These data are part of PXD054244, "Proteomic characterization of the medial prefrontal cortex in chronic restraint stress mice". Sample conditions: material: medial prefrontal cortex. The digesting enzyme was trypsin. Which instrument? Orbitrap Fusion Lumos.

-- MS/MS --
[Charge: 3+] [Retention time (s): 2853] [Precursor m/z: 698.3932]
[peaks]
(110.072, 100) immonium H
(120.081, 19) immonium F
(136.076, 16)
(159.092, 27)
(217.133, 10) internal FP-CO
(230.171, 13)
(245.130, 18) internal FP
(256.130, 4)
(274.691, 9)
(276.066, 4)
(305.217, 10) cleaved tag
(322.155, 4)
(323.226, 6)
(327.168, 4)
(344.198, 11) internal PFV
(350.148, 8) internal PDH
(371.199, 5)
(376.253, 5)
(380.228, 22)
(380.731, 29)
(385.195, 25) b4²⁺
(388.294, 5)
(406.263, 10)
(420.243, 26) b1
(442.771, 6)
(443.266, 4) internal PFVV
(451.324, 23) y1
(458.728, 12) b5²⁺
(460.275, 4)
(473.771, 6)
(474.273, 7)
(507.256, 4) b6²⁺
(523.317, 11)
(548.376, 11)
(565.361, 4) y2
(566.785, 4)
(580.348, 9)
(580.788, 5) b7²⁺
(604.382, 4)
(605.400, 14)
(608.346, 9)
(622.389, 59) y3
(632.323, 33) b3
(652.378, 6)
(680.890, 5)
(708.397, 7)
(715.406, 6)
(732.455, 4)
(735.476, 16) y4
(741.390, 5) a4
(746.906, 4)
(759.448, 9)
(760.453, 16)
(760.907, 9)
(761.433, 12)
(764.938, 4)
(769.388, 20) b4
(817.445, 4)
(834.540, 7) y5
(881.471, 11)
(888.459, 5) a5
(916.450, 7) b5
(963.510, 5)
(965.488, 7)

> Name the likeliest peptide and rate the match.
(tmtpro)-DPDHFPFVVLGNK(tmtpro)
Probability correct: 90%

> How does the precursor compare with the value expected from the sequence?
Calculation gives m/z 698.3940, hence an error of -1.2 ppm.

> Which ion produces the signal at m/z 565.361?
What appears at m/z 565.361 is y2, namely the last 2 residues (NK), charge 1+.

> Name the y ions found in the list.
y1, y2, y3, y4 and y5.